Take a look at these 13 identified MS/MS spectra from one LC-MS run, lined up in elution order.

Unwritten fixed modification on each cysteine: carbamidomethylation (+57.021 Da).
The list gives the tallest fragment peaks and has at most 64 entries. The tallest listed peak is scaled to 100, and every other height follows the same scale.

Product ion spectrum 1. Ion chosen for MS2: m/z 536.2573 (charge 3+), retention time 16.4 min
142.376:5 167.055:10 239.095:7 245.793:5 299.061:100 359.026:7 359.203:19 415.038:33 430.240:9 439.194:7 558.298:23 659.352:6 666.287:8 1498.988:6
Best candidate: AEHAEAGPNATQAPSR
Conf.: highly likely
Molecular formula: C65H103N23O25 | Precursor mass error: +0.3 ppm | Intensity explained: 30%
Peak labels:
ion	m/z
y3+	359.203
y4+	430.240
b9++	439.194
y5+	558.298
y6+	659.352
b7+	666.287

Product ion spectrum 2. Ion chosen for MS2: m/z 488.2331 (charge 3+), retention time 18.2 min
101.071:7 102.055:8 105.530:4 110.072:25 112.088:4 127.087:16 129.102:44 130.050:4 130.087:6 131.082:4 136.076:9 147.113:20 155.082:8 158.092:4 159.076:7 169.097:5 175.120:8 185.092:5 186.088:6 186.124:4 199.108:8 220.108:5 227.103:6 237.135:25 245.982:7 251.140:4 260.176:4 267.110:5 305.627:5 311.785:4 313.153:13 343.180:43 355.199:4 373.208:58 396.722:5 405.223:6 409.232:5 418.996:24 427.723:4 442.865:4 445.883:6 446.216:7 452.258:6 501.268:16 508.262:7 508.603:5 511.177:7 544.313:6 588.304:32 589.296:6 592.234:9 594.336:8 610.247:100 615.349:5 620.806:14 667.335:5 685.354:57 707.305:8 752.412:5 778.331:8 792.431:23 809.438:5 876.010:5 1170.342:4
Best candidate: VHEEDPAPSGAPEK
Conf.: almost certain
Molecular formula: C62H95N17O24 | Precursor mass error: +2.7 ppm | Intensity explained: 66%
Peak labels:
ion	m/z
immonium E	102.055
immonium H	110.072
y1-H2O+	129.102
y1-NH3+	130.087
y1+	147.113
internal-PA	169.097
internal-PS	185.092
internal-PE-CO	199.108
internal-PE	227.103
b2+	237.135
y5++	251.140
internal-HE	267.110
b5++	305.627
internal-APSG	313.153
y7++	343.180
y3-H2O+	355.199
y3+	373.208
y5+	501.268
internal-HEED	511.177
y6+	588.304
b5-H2O+	592.234
b5+	610.247
y7-H2O+	667.335
y7+	685.354
b6+	707.305
b7+	778.331

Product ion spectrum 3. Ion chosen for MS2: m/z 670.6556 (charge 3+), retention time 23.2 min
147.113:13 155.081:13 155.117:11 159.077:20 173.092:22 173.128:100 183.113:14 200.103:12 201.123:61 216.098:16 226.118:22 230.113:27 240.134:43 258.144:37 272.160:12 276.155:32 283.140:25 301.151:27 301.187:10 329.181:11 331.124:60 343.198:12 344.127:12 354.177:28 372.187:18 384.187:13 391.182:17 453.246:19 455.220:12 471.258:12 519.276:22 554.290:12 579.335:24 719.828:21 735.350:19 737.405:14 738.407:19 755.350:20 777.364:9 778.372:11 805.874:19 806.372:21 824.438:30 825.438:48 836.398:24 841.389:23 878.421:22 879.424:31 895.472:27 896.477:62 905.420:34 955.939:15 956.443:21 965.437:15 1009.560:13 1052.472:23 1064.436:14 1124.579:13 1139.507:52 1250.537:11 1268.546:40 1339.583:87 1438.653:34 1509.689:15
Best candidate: VTGAATAVAESSETSEKDEK
Conf.: almost certain
Molecular formula: C81H136N22O37 | Precursor mass error: +0.6 ppm | Intensity explained: 63%
Peak labels:
ion	m/z
y1+	147.113
internal-AT-H2O	155.081
internal-TG	159.077
internal-AT	173.092
a2+	173.128
b2-H2O+	183.113
internal-GAA	200.103
b2+	201.123
internal-TGA	230.113
b3-H2O+	240.134
b3+	258.144
internal-TAV	272.160
y2+	276.155
internal-TGAA	301.151
a4+	301.187
b4+	329.181
internal-ATAV	343.198
y3+	391.182
y4+	519.276
b7-H2O+	554.290
y13++	719.828
y6+	735.350
y14++	755.350
y15++	805.874
y15++ iso1	806.372
y7+	836.398
y16++	841.389
y18++	905.420
y19++	955.939
y19++ iso1	956.443
y8+	965.437
y9+	1052.472
y10+	1139.507
y11-H2O+	1250.537
y11+	1268.546
y12+	1339.583
y13+	1438.653
y14+	1509.689
Likely co-fragmented peptide: TNDLASGTPHVAR, 2+, precursor 669.84. Ions: b2+ 216.098, b3+ 331.124, y5+ 579.335, y7+ 737.405, y8+ 824.438, y9+ 895.472

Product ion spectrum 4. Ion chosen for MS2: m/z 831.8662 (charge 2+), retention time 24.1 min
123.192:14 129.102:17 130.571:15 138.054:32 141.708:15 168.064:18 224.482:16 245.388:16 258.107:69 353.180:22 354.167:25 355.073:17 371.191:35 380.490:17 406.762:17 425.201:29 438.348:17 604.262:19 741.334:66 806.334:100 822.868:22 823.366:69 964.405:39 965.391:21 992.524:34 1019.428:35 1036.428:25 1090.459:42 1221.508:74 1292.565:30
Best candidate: QELAGEAGTPDCETGK
Conf.: highly likely
Molecular formula: C66H107N19O29S | Precursor mass error: -1.5 ppm | Intensity explained: 55%
Peak labels:
ion	m/z
y1-H2O+	129.102
b2+	258.107
b3-H2O+	353.180
b3-NH3+	354.167
b3+	371.191
b4-NH3+	425.201
y7+	806.334
precursor-H2O++	822.868
precursor-NH3++	823.366
y9+	964.405
y12+	1221.508
y13+	1292.565

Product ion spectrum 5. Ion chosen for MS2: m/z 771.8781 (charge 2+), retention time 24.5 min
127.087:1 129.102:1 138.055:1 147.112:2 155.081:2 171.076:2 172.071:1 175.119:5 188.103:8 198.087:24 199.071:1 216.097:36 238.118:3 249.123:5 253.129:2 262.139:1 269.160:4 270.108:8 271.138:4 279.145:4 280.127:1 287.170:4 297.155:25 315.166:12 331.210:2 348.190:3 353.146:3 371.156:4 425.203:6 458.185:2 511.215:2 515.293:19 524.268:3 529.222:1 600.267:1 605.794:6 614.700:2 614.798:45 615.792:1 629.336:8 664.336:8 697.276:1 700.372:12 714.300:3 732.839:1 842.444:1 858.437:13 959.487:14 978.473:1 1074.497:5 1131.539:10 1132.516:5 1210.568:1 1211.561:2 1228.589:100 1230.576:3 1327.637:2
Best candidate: NTVPGDTSAANPSGVR
Conf.: almost certain
Molecular formula: C62H103N21O25 | Precursor mass error: -1.1 ppm | Intensity explained: 83%
Peak labels:
ion	m/z
internal-PG-CO	127.087
internal-PG	155.081
y1+	175.119
a2+	188.103
b2-H2O+	198.087
b2-NH3+	199.071
b2+	216.097
internal-PGD	270.108
a3+	287.170
b3-H2O+	297.155
b3+	315.166
y3+	331.210
internal-PGDT	371.156
internal-PGDTS	458.185
y5+	515.293
internal-PGDTSA	529.222
y13-H2O++	605.794
y13++	614.798
y6+	629.336
y14++	664.336
y7+	700.372
y9+	858.437
y10+	959.487
y12+	1131.539
y13-H2O+	1210.568
y13-NH3+	1211.561
y13+	1228.589

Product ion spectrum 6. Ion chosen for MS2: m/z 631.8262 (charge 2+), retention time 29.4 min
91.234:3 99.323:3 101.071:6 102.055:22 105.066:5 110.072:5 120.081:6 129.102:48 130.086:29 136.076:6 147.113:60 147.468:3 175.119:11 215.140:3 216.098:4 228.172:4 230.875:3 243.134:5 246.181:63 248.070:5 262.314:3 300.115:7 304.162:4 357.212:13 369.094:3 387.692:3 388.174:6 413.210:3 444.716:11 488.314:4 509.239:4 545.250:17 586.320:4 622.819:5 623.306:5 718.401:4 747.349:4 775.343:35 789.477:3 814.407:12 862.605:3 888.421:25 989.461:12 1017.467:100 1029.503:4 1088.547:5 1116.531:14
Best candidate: CRIDTELEVK
Conf.: almost certain
Molecular formula: C52H91N15O19S | Precursor mass error: +3.3 ppm | Intensity explained: 81%
Peak labels:
ion	m/z
immonium E	102.055
y1-H2O+	129.102
y1-NH3+	130.086
y1+	147.113
internal-EL-CO	215.140
y2-H2O+	228.172
internal-EL	243.134
y2+	246.181
b2-NH3+	300.115
y3-H2O+	357.212
b6++	388.174
b7++	444.716
y4+	488.314
b8++	509.239
b4+	545.250
precursor-H2O++	622.819
precursor-NH3++	623.306
y6+	718.401
a6+	747.349
b6+	775.343
b7+	888.421
b8+	1017.467
a9+	1088.547
b9+	1116.531

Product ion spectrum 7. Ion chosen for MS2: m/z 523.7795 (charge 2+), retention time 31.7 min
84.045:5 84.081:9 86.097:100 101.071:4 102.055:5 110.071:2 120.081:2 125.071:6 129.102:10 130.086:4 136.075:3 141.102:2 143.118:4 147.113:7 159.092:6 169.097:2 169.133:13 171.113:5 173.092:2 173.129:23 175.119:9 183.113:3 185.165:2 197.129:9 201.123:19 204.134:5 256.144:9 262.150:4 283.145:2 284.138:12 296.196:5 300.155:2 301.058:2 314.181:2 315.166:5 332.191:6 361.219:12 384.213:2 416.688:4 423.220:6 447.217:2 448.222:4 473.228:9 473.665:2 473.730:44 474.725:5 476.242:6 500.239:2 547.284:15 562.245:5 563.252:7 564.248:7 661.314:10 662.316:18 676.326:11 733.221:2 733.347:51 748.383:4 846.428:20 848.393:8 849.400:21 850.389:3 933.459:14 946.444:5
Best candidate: LSLGEADVSR
Conf.: almost certain
Molecular formula: C43H75N13O17 | Precursor mass error: +3.9 ppm | Intensity explained: 52%
Peak labels:
ion	m/z
immonium E-H2O	84.045
immonium L/I	86.097
immonium E	102.055
internal-LG-CO	143.118
internal-LG	171.113
a2+	173.129
y1+	175.119
b2-H2O+	183.113
b2+	201.123
y2+	262.150
b3-H2O+	296.196
internal-LGE	300.155
y3+	361.219
y4+	476.242
y5+	547.284
y6+	676.326
y7+	733.347
y8+	846.428
y9+	933.459
Likely co-fragmented peptide: VPWVDDQGK, 2+, precursor 522.26. Ions: y1+ 147.113, b2+ 197.129, y2+ 204.134, y3+ 332.191, y4+ 447.217, y5+ 562.245, y6+ 661.314

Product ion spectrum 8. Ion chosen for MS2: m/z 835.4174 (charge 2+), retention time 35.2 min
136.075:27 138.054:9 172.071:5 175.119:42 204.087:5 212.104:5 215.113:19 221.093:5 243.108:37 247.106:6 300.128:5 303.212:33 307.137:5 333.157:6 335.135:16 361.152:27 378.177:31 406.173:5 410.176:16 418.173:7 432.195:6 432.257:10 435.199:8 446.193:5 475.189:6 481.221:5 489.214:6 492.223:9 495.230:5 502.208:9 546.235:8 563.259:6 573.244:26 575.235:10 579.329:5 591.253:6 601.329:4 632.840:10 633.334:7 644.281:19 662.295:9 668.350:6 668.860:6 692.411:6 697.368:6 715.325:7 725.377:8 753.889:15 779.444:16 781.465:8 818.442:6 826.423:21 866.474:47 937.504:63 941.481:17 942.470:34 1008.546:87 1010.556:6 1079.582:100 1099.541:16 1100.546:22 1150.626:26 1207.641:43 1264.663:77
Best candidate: YGGGAGGAAAASSLFEKR
Conf.: almost certain
Molecular formula: C72H112N22O24 | Precursor mass error: -1.0 ppm | Intensity explained: 73%
Peak labels:
ion	m/z
immonium Y	136.075
internal-GGG	172.071
y1+	175.119
b2+	221.093
internal-GGGA	243.108
y2+	303.212
b4+	335.135
a5+	378.177
b5+	406.173
y3+	432.257
b7-H2O+	502.208
a8+	563.259
b8-H2O+	573.244
y4+	579.329
b8+	591.253
y13++	632.840
b9-H2O+	644.281
b9+	662.295
y14++	668.350
y5+	692.411
b10-H2O+	715.325
y16++	725.377
y17++	753.889
y6+	779.444
precursor-H2O++	826.423
y7+	866.474
y8+	937.504
y9+	1008.546
y10+	1079.582
y11+	1150.626
y12+	1207.641
y13+	1264.663

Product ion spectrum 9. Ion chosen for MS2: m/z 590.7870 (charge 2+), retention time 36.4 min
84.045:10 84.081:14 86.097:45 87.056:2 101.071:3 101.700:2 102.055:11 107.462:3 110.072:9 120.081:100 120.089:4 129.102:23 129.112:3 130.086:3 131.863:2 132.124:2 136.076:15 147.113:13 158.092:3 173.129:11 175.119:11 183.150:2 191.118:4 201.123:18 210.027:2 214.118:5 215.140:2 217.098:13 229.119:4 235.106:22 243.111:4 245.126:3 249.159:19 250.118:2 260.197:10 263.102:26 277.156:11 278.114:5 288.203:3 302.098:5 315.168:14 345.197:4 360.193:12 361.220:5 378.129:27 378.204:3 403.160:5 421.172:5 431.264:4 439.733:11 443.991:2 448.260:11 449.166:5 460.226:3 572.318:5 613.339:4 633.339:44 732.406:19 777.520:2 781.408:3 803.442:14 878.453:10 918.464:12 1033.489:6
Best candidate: FDDAVGQGMLK
Conf.: almost certain
Molecular formula: C51H81N13O17S | Precursor mass error: +0.0 ppm | Intensity explained: 61%
Peak labels:
ion	m/z
immonium Q-NH3	84.045
immonium K-NH3	84.081
immonium L/I	86.097
immonium Q	101.071
immonium F	120.081
y1-H2O+	129.102
y1-NH3+	130.086
y1+	147.113
a2+	235.106
internal-GQG	243.111
y2+	260.197
b2+	263.102
internal-DDA	302.098
b3+	378.129
a4+	421.172
y4+	448.260
b4+	449.166
y6+	633.339
y7+	732.406
y8+	803.442
y9+	918.464
y10+	1033.489

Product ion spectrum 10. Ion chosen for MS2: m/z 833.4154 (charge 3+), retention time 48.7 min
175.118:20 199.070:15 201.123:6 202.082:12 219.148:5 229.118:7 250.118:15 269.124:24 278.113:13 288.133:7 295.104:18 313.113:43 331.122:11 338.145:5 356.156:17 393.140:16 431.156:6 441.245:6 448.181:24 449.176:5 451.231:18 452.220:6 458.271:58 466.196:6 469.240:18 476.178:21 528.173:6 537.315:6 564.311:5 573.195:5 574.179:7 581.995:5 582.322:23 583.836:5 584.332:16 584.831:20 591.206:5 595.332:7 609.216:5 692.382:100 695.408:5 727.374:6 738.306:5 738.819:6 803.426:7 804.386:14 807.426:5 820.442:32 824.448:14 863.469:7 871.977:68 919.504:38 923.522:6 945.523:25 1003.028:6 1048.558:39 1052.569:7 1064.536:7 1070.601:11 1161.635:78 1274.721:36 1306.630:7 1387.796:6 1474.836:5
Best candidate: ESNYDFPGNSLILEVQPHPSVR
Conf.: almost certain
Molecular formula: C111H168N30O36 | Precursor mass error: +0.2 ppm | Intensity explained: 75%
Peak labels:
ion	m/z
y1+	175.118
b2-H2O+	199.070
internal-SL	201.123
internal-SN	202.082
internal-EV	229.118
internal-NY-CO	250.118
internal-PGN	269.124
internal-NY	278.113
b3-H2O+	313.113
b3+	331.122
internal-PGNS	356.156
internal-NYD	393.140
y4-NH3+	441.245
y4+	458.271
internal-PGNSL	469.240
b4-H2O+	476.178
internal-PGNSLI	582.322
b5-H2O+	591.206
y5+	595.332
b5+	609.216
y6+	692.382
y7-NH3+	803.426
y7+	820.442
y16-NH3++	863.469
y16++	871.977
y8+	919.504
y17++	945.523
y18++	1003.028
y9+	1048.558
y10+	1161.635
y11+	1274.721
y12+	1387.796
y13+	1474.836

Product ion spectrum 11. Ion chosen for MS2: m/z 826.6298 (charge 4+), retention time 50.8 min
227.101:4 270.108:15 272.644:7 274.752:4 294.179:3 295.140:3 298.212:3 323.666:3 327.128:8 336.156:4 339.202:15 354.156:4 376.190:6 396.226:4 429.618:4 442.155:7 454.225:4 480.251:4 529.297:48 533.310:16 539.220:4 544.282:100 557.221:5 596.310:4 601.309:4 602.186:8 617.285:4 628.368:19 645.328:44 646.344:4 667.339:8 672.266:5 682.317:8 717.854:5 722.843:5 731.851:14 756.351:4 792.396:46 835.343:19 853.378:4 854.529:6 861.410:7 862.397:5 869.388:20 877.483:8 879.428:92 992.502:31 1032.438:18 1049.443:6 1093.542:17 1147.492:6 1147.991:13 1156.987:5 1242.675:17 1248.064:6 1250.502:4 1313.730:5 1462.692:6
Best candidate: HAYGDQYKAESLVCDGPGDFTISFTPAGGSR
Conf.: highly likely
Molecular formula: C144H211N39O49S | Precursor mass error: -1.1 ppm | Intensity explained: 67%
Peak labels:
ion	m/z
internal-DGP	270.108
y6++	272.644
internal-DGPG	327.128
internal-SFT	336.156
b3-H2O+	354.156
y4+	376.190
y6+	544.282
y7+	645.328
b6+	672.266
b12++	682.317
b13-H2O++	722.843
b13++	731.851
y8+	792.396
b7+	835.343
y9-H2O+	861.410
y9-NH3+	862.397
b15++	869.388
y9+	879.428
y10+	992.502
b19++	1032.438
y11+	1093.542
b21-H2O++	1147.492
b21-NH3++	1147.991
b23-NH3++	1248.064
b13+	1462.692
Likely co-fragmented peptide: APVAAGEAMLIVPDLGK, 2+, precursor 826.46. Ions: b4+ 339.202, y5+ 529.297, y6+ 628.368, b8+ 667.339, y8+ 854.529, y12+ 1242.675

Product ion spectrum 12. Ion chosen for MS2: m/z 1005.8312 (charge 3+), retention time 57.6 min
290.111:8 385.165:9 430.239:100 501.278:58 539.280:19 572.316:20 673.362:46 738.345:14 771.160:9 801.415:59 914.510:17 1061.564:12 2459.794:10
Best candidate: YGSVSYVPLVNDPDATEFFIQTAAPASR
Conf.: highly likely
Molecular formula: C137H203N33O44 | Precursor mass error: +1.9 ppm | Intensity explained: 92%
Peak labels:
ion	m/z
b3-H2O+	290.111
y4+	430.239
y5+	501.278
internal-PLVND	539.280
y6+	572.316
y7+	673.362
b7-H2O+	738.345
y8+	801.415
y9+	914.510
y10+	1061.564

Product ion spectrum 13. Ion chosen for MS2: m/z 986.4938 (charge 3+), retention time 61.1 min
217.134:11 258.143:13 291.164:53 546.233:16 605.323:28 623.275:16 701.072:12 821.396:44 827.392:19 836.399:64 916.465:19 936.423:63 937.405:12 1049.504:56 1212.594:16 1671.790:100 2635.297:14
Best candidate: TSEEVLTGVSGLIPFTNYLDSEGGSISGK
Conf.: highly likely
Molecular formula: C129H205N31O48 | Precursor mass error: +1.4 ppm | Intensity explained: 88%
Peak labels:
ion	m/z
internal-TGV	258.143
y3+	291.164
b5+	546.233
y7+	605.323
y9+	821.396
y16-H2O++	827.392
y16++	836.399
b9+	916.465
y10+	936.423
y11+	1049.504
y12+	1212.594
y16+	1671.790

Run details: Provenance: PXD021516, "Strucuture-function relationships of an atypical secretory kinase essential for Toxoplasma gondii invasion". Material from Toxoplasma gondii GT1 was analysed. Toxoplasma gondii tachyzoites with the rhoptry kinase RON13 knocked down were compared with parental parasites. RON4 was immunoprecipitated and analysed by mass spectrometry to study the RON complex. The study aims to show how RON13 affects phosphorylation and invasion. RON4 immunoprecipitate run into SDS-PAGE gel, in-gel trypsin digestion, nanoLC (Easy nLC 1000, C18) on Q Exactive Plus Orbitrap. Digestion enzyme: trypsin. Instrument of acquisition: Q Exactive Plus.